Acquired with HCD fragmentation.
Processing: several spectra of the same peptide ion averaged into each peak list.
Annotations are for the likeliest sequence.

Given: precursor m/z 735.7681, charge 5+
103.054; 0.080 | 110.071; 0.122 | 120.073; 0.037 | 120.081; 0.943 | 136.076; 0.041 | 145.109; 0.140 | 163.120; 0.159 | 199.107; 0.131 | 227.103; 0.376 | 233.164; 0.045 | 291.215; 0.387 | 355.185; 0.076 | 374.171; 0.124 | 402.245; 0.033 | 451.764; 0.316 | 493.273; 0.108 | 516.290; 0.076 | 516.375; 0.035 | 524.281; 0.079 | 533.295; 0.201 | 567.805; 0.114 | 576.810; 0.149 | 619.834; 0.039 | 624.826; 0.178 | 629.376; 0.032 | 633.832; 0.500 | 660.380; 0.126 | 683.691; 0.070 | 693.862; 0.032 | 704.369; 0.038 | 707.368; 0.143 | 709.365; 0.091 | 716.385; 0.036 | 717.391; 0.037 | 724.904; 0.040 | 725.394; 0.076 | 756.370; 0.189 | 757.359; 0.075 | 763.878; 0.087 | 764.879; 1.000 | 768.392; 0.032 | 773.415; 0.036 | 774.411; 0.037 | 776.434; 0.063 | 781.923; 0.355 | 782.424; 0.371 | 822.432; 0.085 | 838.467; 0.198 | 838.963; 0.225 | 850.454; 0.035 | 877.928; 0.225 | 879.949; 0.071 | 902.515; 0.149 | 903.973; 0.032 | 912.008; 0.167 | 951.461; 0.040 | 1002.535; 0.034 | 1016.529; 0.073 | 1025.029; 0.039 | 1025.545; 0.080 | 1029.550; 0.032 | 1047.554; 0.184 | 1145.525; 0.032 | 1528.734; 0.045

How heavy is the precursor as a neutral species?
The neutral mass is 3673.804 Da, from (m/z − 1.00728) × 5.

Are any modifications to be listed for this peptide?
Yes, the peptide carries an iTRAQ 4-plex tag on the N-terminus, an iTRAQ 4-plex tag on K2, an iTRAQ 4-plex tag on K18, phosphorylation on S22 and an iTRAQ 4-plex tag on K26.

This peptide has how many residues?
26 residues.

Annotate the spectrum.
ion	m/z
b11²⁺	764.879
immonium F	120.081
b9²⁺	633.832
y1	291.215
int PE	227.103
y11-H3PO4²⁺+i	782.424
y11-H3PO4²⁺	781.923
b6²⁺	451.764
y12-H3PO4²⁺+i	838.963
b13²⁺	877.928
b7²⁺	533.295
y12-H3PO4²⁺	838.467
b11-NH3²⁺	756.370
b9-H2O²⁺	624.826
y13-H3PO4²⁺	912.008
b6	902.515
b8²⁺	576.810
b10²⁺	707.368
whole tag	145.109
int PE-CO	199.107
y9-H3PO4²⁺	660.380
int PEF	374.171
b8-H2O²⁺	567.805
y3	493.273
y9²⁺	709.365
y5-H3PO4²⁺	355.185
int NEK(itraq4)	516.290
immonium Y	136.076
b14²⁺	951.461
y10-H3PO4²⁺	724.904
b2	516.375
int EK(itraq4)	402.245
int LNEK(itraq4)	629.376
y8	1145.525

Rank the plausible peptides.
(itraq4)-VK(itraq4)SPSDYSNFDPEFLNEK(itraq4)PQLS(ph)FSDK(itraq4)
Conf.: 0.98
Alternative assignments: none close

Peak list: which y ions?
y1, y3, y8 and y9.

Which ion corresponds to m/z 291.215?
Identity of m/z 291.215: y1 - the last residue (K), charge 1+.

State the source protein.
Protein kinase C delta type (Prkcd, P28867), residues 622 to 647.